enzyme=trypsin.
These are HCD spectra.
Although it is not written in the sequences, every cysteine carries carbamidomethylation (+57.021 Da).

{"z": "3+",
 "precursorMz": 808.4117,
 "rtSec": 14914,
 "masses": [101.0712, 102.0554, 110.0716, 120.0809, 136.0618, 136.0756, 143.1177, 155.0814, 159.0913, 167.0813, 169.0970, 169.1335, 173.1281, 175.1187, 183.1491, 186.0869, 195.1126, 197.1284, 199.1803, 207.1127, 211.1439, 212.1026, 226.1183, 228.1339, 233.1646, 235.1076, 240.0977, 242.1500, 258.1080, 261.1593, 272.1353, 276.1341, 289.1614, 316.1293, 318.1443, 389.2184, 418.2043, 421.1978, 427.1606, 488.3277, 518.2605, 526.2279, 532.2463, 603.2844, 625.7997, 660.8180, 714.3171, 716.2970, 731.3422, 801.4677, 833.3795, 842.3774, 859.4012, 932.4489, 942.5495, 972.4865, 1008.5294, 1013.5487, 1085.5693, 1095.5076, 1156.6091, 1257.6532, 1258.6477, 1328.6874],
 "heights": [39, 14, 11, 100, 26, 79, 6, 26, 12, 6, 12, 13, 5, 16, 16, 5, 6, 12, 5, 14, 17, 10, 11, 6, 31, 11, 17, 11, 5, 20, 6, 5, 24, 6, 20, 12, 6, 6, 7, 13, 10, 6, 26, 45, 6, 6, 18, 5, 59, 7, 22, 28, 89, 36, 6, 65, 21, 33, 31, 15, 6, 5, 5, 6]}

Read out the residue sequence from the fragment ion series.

The precursor's neutral mass is 2422.213 Da, given m/z 808.4117 and charge 3+.

We read the y series from the C-terminus, starting from water plus a proton (19.018):
y1 175.1187: +156.1009 = R
y2 289.1614: +114.0427 = N
y3 418.2043: +129.0429 = E
y4 532.2463: +114.0420 = N
y5 603.2844: +71.0381 = A
y6 731.3422: +128.0578 = Q
y7 859.4012: +128.0590 = Q
y8 972.4865: +113.0853 = L/I
y9 1085.5693: +113.0828 = L/I
y10 1156.6091: +71.0398 = A
y11 1257.6532: +101.0441 = T
y12 1328.6874: +71.0342 = A
Last y ion to whole peptide (MH+): 1094.53 = a gap, not read here

b series, N-terminal residue first, counted from a proton (1.007):
b2 261.1593: +260.1520 = possibly F + L/I
b3 389.2184: +128.0591 = Q
b4 518.2605: +129.0421 = E
b6 833.3795: +315.1190 = possibly E + W
b7 932.4489: +99.0694 = V
b8 1095.5076: +163.0587 = Y

Combined: [260.1520 Da]QE[315.1190 Da]VYATALLQQANENR. These steps give only the mass of each gap. I and L are not distinguished.

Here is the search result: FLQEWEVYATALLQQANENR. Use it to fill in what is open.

FL accounts for the 260.1520 gap (calc. 260.152).
WE accounts for the 315.1190 gap (calc. 315.122).
Its calculated mass is 2422.192 Da, and the precursor gives 2422.213.

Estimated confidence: almost certain, 99%
Identified fragments: 101.0712 Imm-Q; 102.0554 Imm-E; 120.0809 Imm-F; 136.0756 Imm-Y; 159.0913 Imm-W; 175.1187 y1; 186.0869 int AN; 207.1127 int YA-CO; 233.1646 a2; 235.1076 int YA; 240.0977 int QE-H2O; 242.1500 int LQ; 258.1080 int QE; 261.1593 b2; 272.1353 y2-NH3; 289.1614 y2; 316.1293 int EW; 389.2184 b3; 418.2043 y3; 421.1978 y7-H2O++; 518.2605 b4; 532.2463 y4; 603.2844 y5; 714.3171 y6-NH3; 731.3422 y6; 833.3795 b6; 842.3774 y7-NH3; 859.4012 y7; 932.4489 b7; 972.4865 y8; 1085.5693 y9; 1095.5076 b8; 1156.6091 y10; 1257.6532 y11; 1258.6477 y11 isotope; 1328.6874 y12